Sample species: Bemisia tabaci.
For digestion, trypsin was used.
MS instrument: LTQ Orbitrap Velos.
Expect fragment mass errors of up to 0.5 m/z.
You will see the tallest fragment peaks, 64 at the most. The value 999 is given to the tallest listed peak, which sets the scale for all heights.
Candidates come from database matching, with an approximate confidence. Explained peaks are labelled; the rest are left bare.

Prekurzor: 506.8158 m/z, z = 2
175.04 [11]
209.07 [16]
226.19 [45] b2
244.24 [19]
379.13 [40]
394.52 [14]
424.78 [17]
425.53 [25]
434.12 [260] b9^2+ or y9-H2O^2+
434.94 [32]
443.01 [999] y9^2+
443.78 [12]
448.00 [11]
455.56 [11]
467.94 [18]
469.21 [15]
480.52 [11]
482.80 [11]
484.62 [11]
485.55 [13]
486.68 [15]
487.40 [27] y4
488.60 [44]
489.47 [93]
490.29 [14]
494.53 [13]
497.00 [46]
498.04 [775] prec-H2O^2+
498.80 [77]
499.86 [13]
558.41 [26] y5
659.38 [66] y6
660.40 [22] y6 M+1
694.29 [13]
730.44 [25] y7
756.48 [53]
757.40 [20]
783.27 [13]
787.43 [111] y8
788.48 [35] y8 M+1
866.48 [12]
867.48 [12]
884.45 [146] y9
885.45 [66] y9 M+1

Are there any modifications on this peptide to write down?
Nope.

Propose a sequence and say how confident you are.
KPGATAALRK, probability 0.99

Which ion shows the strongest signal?
mz=443.01; ion=y9^2+; description=the last 9 residues (PGATAALRK), charge 2+

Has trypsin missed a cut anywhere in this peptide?
1, namely after R9.

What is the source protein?
RRM domain-containing protein (BEMITA_LOCUS9693, A0A9P0AGH0), residues 249 to 258.

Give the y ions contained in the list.
y4, y5, y6, y7, y8 and y9.